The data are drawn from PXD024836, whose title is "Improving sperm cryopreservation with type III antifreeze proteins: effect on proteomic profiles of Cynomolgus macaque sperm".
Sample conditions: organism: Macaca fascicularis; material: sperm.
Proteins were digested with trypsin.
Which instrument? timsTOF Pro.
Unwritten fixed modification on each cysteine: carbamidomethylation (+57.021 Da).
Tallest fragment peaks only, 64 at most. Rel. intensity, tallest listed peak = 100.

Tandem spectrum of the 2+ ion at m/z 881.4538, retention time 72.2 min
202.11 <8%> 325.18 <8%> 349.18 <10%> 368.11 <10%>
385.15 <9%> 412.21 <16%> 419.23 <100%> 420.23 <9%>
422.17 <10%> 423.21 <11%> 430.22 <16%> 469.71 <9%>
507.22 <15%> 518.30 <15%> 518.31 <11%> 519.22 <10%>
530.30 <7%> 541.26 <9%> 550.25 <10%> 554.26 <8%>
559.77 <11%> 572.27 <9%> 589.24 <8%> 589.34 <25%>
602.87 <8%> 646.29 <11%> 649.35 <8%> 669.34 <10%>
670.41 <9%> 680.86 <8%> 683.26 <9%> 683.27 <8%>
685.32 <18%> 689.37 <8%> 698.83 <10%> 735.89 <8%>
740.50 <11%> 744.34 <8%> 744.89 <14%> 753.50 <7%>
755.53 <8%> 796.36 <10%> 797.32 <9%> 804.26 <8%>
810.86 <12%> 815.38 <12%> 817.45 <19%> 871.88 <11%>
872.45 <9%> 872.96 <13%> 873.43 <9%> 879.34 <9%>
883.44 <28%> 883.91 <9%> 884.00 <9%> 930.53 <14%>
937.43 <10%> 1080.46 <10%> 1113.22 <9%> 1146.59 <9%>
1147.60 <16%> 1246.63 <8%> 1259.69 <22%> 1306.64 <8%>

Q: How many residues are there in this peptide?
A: Peptide length = 15 residues.

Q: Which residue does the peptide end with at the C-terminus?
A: That is arginine (R).

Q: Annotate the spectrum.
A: b3-NH3 (385.15), y3 (419.23), int. SQTL (430.22), y4 (518.31), y9(2+) (530.30), y5 (589.34), y12(2+) (680.86), b6-H2O (685.32), y13-H2O(2+) (735.89), y13(2+) (744.89), y7 (817.45), prec-H2O(2+) (872.45), prec-NH3(2+) (872.96), y8 (930.53), y10 (1146.59), y11 (1259.69)

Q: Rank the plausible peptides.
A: WSQTLSELDLAVPFR (99%)